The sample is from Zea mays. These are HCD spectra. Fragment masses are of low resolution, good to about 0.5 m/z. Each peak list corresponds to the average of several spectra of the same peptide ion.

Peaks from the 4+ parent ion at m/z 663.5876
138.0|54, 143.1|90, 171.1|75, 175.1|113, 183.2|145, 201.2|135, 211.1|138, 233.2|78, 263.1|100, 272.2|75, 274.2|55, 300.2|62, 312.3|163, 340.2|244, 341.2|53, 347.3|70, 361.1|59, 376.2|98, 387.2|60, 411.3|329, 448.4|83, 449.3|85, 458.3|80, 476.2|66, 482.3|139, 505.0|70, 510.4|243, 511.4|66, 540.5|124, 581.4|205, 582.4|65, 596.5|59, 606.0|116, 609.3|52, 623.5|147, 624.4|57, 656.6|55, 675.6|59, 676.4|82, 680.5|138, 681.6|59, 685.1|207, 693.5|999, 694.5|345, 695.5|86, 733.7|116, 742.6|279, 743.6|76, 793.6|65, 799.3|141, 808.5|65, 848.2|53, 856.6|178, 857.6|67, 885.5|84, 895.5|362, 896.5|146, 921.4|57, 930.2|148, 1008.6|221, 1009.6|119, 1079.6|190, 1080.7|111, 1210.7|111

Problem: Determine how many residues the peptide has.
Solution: 24 residues long.

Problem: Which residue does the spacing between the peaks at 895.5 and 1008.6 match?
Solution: They sit 113.1 apart, and that matches leucine or isoleucine (L/I) (residue mass 113.1).

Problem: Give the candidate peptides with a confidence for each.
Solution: VAPLEAVLFDIDGTMAISDPFHHR
Confidence: confident, 99%

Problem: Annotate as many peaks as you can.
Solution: 171.1 is b2; 175.1 is y1; 312.3 is y2; 347.3 is y5^2; 448.4 is y7^2; 449.3 is y3; 505.0 is y8^2; 510.4 is b5; 511.4 is b5 isotope; 540.5 is y9^2; 581.4 is b6; 582.4 is b6 isotope; 596.5 is y4; 606.0 is y10^2; 656.6 is y11^2; 680.5 is b7; 681.6 is b7 isotope; 685.1 is y12^2; 693.5 is y5; 694.5 is y5 isotope; 742.6 is y13^2; 793.6 is b8; 799.3 is y14^2; 808.5 is y6; 856.6 is y15^2; 895.5 is y7; 896.5 is y7 isotope; 930.2 is y16^2; 1008.6 is y8; 1009.6 is y8 isotope; 1079.6 is y9; 1080.7 is y9 isotope; 1210.7 is y10

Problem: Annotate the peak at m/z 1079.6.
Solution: The identity of the m/z 1079.6 peak is y9: the last 9 residues (AISDPFHHR), charge 1+.

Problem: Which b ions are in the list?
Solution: b2, b5, b6, b7 and b8.

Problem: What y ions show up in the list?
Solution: y1, y2, y3, y4, y5, y6, y7, y8, y9, y10, y11, y12, y13, y14, y15 and y16.